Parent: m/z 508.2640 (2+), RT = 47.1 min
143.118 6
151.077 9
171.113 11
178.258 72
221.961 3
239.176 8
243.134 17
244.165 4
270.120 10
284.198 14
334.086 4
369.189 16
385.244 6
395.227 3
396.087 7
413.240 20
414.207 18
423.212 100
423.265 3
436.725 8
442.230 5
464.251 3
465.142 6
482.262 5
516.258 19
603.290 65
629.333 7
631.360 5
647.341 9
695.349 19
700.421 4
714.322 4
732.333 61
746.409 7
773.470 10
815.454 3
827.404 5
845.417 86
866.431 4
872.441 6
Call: AVIESFVNH - very strong
Calculated monoisotopic mass: 1014.5134 Da; Error: +0.0 ppm; Bond coverage: 6 of 8; Source protein: Midnolin (MIDN, Q504T8); Position in protein: 267-275; Species: Homo sapiens; Order not fixed by the main ion series: A1-V2, N8-H9
Peak identities:
* 423.212 = y7²⁺
* 845.417 = y7
* 603.290 = y5
* 732.333 = y6
* 413.240 = b4
* 516.258 = y4
* 414.207 = y7-H2O²⁺
* 243.134 = internal IE
* 369.189 = y3
* 284.198 = b3
* 171.113 = b2
* 270.120 = y2
* 647.341 = b6
* 629.333 = b6-H2O
* 746.409 = b7
* 143.118 = a2
* 385.244 = a4
* 827.404 = y7-H2O
* 482.262 = b5-H2O
* 714.322 = y6-H2O
* 395.227 = b4-H2O

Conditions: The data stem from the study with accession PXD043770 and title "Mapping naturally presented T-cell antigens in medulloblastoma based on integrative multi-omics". Sample source (organism): Homo sapiens. Sample conditions: material: brain tumor tissue; clinical group: medulloblastoma; extract: HLA class I immunoprecipitation (W6/32). Note that the peptides were measured with no protease digestion. The mass spectrometer used was Orbitrap Fusion Lumos, with CID as the fragmentation method.